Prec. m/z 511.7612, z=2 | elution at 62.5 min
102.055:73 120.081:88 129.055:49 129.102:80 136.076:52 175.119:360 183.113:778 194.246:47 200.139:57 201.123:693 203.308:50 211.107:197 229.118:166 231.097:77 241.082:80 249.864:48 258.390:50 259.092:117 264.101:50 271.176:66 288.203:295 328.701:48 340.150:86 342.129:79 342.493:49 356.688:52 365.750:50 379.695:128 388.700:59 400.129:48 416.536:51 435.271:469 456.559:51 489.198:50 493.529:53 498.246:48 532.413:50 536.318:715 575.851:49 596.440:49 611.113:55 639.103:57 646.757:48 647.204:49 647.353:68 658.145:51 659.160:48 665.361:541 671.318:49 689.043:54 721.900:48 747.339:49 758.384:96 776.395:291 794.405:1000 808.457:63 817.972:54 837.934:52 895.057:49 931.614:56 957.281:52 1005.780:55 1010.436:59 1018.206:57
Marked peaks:
102.06: a1
120.08: immonium F
175.12: y1
201.12: a2
211.11: b2-H2O
229.12: b2
231.10: ET internal
241.08: EE-H2O internal
259.09: EE internal
271.18: y2-NH3
288.20: y2
340.15: b3-H2O
388.70: y6-H2O 2+
435.27: y3
536.32: y4
647.35: y5-H2O
665.36: y5
776.40: y6-H2O
794.41: y6
ID: EVEETFLR
Confidence: 99%
Competing matches: none close
Modified residues: none | Calculated mass: 1021.5080 Da | Precursor error: -0.2 ppm | Explained intensity: 63% | Backbone bonds with an ion: 6 of 7 | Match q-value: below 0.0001 | From protein: Translation initiation factor eIF2B subunit epsilon (CHLRE_12g502200v5, A0A2K3D371) | Location: 629-636

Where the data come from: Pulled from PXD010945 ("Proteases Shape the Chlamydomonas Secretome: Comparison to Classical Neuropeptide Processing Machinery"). The sample under study is from Chlamydomonas reinhardtii. Conditions of this sample: material: soluble secretome of mating gametes; extract: SDS-PAGE gel slice, tryptic digest. Protease: trypsin. Analysis was carried out on Orbitrap Fusion.